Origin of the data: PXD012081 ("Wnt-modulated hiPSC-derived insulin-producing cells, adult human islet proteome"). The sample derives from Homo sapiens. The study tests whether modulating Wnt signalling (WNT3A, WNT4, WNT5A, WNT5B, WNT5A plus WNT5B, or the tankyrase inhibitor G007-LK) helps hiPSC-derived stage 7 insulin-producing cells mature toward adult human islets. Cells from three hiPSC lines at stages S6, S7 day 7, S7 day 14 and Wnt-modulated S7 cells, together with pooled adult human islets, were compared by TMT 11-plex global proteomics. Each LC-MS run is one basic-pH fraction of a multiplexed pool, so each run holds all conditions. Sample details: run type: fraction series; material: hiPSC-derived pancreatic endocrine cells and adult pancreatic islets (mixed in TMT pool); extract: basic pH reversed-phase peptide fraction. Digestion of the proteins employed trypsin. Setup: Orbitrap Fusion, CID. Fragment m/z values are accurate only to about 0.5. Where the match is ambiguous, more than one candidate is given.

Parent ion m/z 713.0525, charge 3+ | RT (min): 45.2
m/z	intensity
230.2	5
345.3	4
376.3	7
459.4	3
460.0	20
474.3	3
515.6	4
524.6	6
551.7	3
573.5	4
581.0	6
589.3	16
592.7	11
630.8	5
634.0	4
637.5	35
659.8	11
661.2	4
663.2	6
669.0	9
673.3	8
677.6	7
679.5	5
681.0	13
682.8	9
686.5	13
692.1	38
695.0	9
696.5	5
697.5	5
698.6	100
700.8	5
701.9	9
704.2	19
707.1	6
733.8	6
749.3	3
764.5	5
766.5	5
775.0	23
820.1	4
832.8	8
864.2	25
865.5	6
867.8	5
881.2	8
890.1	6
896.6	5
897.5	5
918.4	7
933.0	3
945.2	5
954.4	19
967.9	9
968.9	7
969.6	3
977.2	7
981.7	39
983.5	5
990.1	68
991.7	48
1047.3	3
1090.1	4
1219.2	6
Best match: (+229.16)-DEDC(+57.02)DLLEGQK(+229.16)K(+229.16)
Assignment confidence: 0.99
Modifications: a TMT 6/10/11-plex tag on the N-terminus, carbamidomethylation on C4, a TMT 6/10/11-plex tag on K11 and a TMT 6/10/11-plex tag on K12; Molecular formula: C82[13C]12H156N19[15N]3O31S; Monoisotopic mass: 2136.1341 Da; Error: +0.7 ppm; Backbone bonds with an ion: 8 of 11; Taxon: Homo sapiens; Observed mass: 2136.136 Da; Order not shown by the fragments: L7-E8, G9-K11
Peak identities:
230.2	5	n/a
345.3	4	b1
376.3	7	y1
459.4	3	n/a
460.0	20	y4^2
474.3	3	b2
515.6	4	n/a
524.6	6	n/a
551.7	3	n/a
573.5	4	n/a
581.0	6	y6^2
589.3	16	b3
592.7	11	n/a
630.8	5	n/a
634.0	4	n/a
637.5	35	y7^2
659.8	11	n/a
661.2	4	n/a
663.2	6	n/a
669.0	9	n/a
673.3	8	n/a
677.6	7	n/a
679.5	5	n/a
681.0	13	n/a
682.8	9	n/a
686.5	13	n/a
692.1	38	n/a
695.0	9	y8^2
696.5	5	n/a
697.5	5	n/a
698.6	100	n/a
700.8	5	n/a
701.9	9	n/a
704.2	19	n/a
707.1	6	n/a
733.8	6	n/a
749.3	3	b4
764.5	5	n/a
766.5	5	n/a
775.0	23	y9^2
820.1	4	n/a
832.8	8	y10^2
864.2	25	b5
865.5	6	n/a
867.8	5	n/a
881.2	8	b11^2
890.1	6	n/a
896.6	5	n/a
897.5	5	n/a
918.4	7	n/a
933.0	3	n/a
945.2	5	n/a
954.4	19	n/a
967.9	9	n/a
968.9	7	n/a
969.6	3	n/a
977.2	7	n/a
981.7	39	n/a
983.5	5	n/a
990.1	68	n/a
991.7	48	n/a
1047.3	3	n/a
1090.1	4	n/a
1219.2	6	n/a